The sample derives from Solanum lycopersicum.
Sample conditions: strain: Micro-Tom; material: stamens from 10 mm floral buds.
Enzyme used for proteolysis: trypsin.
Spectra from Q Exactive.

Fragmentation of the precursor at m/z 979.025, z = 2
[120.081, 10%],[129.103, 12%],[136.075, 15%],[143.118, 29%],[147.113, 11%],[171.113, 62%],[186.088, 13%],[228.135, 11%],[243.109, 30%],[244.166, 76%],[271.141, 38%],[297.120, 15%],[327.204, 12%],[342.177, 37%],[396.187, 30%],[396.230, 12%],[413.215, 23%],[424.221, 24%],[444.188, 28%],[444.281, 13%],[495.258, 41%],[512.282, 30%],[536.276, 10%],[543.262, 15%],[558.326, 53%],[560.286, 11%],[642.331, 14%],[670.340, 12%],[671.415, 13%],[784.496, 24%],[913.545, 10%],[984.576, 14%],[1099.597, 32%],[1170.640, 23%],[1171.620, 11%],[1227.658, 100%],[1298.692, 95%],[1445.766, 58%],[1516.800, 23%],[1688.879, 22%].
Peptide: AVVGNAFAGADAELINSLPK (very strong, 99%)
Intensity explained: 82%
Bond coverage: 16 of 19
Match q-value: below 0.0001
Residues whose order the peaks leave open: A1-V2, V3-G4, S17-L18
Fragment matches:
[120.081, 10%] imm F,[129.103, 12%] y1-18,[136.075, 15%] unassigned,[143.118, 29%] a2,[147.113, 11%] y1,[171.113, 62%] b2,[186.088, 13%] int NA,[228.135, 11%] int IN,[243.109, 30%] int GNA,[244.166, 76%] y2,[271.141, 38%] int VGN,[297.120, 15%] unassigned,[327.204, 12%] b4,[342.177, 37%] int VGNA,[396.187, 30%] unassigned,[396.230, 12%] unassigned,[413.215, 23%] unassigned,[424.221, 24%] b5-17,[444.188, 28%] unassigned,[444.281, 13%] y4,[495.258, 41%] b6-17,[512.282, 30%] b6,[536.276, 10%] unassigned,[543.262, 15%] unassigned,[558.326, 53%] y5,[560.286, 11%] unassigned,[642.331, 14%] b7-17,[670.340, 12%] unassigned,[671.415, 13%] y6,[784.496, 24%] y7,[913.545, 10%] y8,[984.576, 14%] y9,[1099.597, 32%] y10,[1170.640, 23%] y11,[1171.620, 11%] unassigned,[1227.658, 100%] y12,[1298.692, 95%] y13,[1445.766, 58%] y14,[1516.800, 23%] y15,[1688.879, 22%] unassigned.